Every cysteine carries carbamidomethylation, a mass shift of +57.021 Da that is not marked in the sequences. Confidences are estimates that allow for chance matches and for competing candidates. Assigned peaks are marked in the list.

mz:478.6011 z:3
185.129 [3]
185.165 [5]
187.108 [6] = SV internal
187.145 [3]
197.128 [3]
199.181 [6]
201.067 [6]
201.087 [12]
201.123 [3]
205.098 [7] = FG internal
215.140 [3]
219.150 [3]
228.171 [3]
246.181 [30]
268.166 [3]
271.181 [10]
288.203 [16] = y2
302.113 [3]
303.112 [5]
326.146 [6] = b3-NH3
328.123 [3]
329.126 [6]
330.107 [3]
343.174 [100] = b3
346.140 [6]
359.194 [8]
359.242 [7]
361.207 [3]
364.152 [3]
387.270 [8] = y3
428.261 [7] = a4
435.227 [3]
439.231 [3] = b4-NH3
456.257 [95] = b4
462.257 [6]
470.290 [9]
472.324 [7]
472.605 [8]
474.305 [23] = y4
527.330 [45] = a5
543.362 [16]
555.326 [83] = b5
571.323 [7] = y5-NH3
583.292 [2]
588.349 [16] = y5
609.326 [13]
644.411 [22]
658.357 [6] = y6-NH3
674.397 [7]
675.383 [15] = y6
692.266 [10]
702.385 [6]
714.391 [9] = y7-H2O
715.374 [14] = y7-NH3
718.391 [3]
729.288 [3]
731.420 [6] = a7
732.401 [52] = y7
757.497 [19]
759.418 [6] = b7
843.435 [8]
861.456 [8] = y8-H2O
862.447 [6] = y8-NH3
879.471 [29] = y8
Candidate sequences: {"RADLVFGSNSVLR": "99%"}
Mods: none | Formula: C62H104N20O19 | Share of listed intensity explained: 67% | Cleavages seen: 9 of 12 | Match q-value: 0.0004 | Precursor neutral mass: 1432.781 Da

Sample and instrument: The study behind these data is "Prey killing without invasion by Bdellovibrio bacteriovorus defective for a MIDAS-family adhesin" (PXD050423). Recorded for this sample: organism: Escherichia coli prey with Bdellovibrio bacteriovorus predator; strain: B. bacteriovorus HD100 Δbd0875 on E. coli S17-1; material: empty bdelloplasts enriched by Percoll gradient; genotype: predator deletion of bd0875 (MIDAS adhesin). Enzyme: trypsin. Mass spectrometer: Q Exactive. Fragmentation method: HCD.